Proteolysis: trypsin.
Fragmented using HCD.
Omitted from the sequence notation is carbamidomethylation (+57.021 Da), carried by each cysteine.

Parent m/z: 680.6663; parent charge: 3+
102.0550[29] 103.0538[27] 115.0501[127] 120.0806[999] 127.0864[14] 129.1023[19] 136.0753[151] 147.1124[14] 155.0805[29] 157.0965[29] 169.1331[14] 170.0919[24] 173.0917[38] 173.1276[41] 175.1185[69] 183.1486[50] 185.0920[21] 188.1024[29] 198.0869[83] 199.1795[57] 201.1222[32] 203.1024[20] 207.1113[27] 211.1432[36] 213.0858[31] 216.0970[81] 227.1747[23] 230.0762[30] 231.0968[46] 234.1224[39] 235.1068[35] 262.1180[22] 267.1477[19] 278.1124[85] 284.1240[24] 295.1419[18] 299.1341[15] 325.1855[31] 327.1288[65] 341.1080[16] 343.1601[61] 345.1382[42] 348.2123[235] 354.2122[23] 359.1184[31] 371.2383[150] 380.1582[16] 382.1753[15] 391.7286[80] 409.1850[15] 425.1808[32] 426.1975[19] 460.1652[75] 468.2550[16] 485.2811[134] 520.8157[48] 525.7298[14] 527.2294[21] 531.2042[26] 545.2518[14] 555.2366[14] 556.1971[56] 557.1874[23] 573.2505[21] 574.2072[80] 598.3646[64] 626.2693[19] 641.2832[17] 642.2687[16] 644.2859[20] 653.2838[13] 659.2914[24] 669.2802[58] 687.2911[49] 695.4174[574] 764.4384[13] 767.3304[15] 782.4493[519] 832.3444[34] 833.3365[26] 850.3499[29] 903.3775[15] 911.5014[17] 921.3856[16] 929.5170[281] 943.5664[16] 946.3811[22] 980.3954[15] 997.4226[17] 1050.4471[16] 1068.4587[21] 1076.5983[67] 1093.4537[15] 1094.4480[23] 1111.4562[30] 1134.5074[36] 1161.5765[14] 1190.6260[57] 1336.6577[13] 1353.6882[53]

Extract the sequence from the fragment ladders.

Converting the precursor at m/z 680.6663 (3+) to neutral mass gives 2038.977 Da.

Start at 19.018 (water plus a proton) and follow the y series from the C-terminus:
y1 175.1185: +156.1007 = R
y3 371.2383: +196.1198 = a gap that fits P + V (order open)
y4 485.2811: +114.0428 = N
y5 598.3646: +113.0835 = L/I
y6 695.4174: +97.0528 = P
y7 782.4493: +87.0319 = S
y8 929.5170: +147.0677 = F
y10 1190.6260: +261.1090 = a gap that fits F + N (order open)
y11 1353.6882: +163.0622 = Y
Difference between MH+ and the last y ion: 686.30 = an unassigned stretch

Beginning at a proton (1.007), read the b ions from the N-terminus:
b ion 115.0501: +114.0428 = maybe N, or G + G
b ion 216.0970: +101.0469 = T
b ion 345.1382: +129.0412 = E
b ion 574.2072: +229.0690 = a gap that fits D + N (order open)
b ion 687.2911: +113.0839 = L/I
b ion 850.3499: +163.0588 = Y
b ion 1111.4562: +261.1063 = a gap that fits F + N (order open)

Reading, N- to C-terminus: [114.0428 Da]TE[229.0690 Da]LY[261.1063 Da]FSPLN[196.1198 Da]R (unresolved stretches are given as masses). Any L could be I.

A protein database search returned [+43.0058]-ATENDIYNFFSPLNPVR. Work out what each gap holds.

- [+43.0058]-A: calculated 114.043, observed 114.0428
- ND: calculated 229.070, observed 229.0690
- NF: calculated 261.111, observed 261.1063
- PV: calculated 196.121, observed 196.1198
Calculated mass 2038.975 Da; observed 2038.977 Da.

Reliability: 99%
Fragment assignments:
* 102.0550 = imm(E)
* 115.0501 = b1
* 120.0806 = imm(F)
* 136.0753 = imm(Y)
* 157.0965 = int. SP-CO
* 175.1185 = y1
* 183.1486 = int. PL-CO
* 185.0920 = int. SP
* 188.1024 = a2
* 198.0869 = b2-H2O
* 203.1024 = int. TE-CO
* 207.1113 = int. FS-CO
* 211.1432 = int. PL
* 213.0858 = int. TE-H2O
* 216.0970 = b2
* 230.0762 = int. ND
* 231.0968 = int. TE
* 234.1224 = int. NF-CO
* 235.1068 = int. FS
* 262.1180 = int. NF
* 267.1477 = int. FF-CO
* 278.1124 = int. YN
* 295.1419 = int. FF
* 325.1855 = int. PLN
* 327.1288 = b3-H2O
* 341.1080 = int. END-H2O
* 343.1601 = int. NDI
* 345.1382 = b3
* 348.2123 = y6++
* 354.2122 = y3-NH3
* 359.1184 = int. END
* 371.2383 = y3
* 382.1753 = int. FFS
* 391.7286 = y7++
* 409.1850 = int. NFF
* 425.1808 = int. YNF
* 460.1652 = int. TEND
* 468.2550 = y4-NH3
* 485.2811 = y4
* 556.1971 = b5-H2O
* 557.1874 = b5-NH3
* 574.2072 = b5
* 598.3646 = y5
* 669.2802 = b6-H2O
* 687.2911 = b6
* 695.4174 = y6
* 764.4384 = y7-H2O
* 782.4493 = y7
* 832.3444 = b7-H2O
* 850.3499 = b7
* 911.5014 = y8-H2O
* 929.5170 = y8
* 946.3811 = b8-H2O
* 1093.4537 = b9-H2O
* 1094.4480 = b9-NH3
* 1111.4562 = b9
* 1190.6260 = y10
* 1336.6577 = y11-NH3
* 1353.6882 = y11